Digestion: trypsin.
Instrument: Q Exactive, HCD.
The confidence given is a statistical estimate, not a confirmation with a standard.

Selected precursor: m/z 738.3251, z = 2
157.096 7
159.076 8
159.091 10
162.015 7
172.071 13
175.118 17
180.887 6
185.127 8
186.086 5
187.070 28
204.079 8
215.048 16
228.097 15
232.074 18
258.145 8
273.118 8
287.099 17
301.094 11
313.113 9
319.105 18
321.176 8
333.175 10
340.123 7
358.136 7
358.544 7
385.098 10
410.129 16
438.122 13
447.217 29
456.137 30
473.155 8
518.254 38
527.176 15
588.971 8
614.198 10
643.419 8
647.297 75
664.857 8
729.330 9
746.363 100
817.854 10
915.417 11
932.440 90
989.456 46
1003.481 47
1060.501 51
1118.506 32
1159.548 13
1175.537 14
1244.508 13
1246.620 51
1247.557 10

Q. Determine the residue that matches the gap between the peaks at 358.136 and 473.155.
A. Observed 115.019, residue mass 115.027, matched to aspartate (D).

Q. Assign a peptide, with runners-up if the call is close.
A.
1. ADNGDAWVEANGEK	99%

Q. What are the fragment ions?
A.
333.175	y3
447.217	y4
518.254	y5
647.297	y6
746.363	y7
932.440	y8
1003.481	y9
1118.506	y10
1175.537	y11
187.070	b2
358.136	b4
473.155	b5
258.145	y2-H2O
915.417	y8-NH3
340.123	b4-H2O
456.137	b5-NH3
527.176	b6-NH3
159.076	a2
273.118	a3
172.071	internal NG
186.086	internal AN
287.099	internal DNG
159.091	Imm-W

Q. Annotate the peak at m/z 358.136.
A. The identity of the m/z 358.136 peak is b4: the first 4 residues (ADNG), charge 1+.

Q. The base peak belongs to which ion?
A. The annotation at m/z 746.363 is y7, which stands for the last 7 residues (VEANGEK), charge 1+.

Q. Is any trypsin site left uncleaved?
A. None were missed.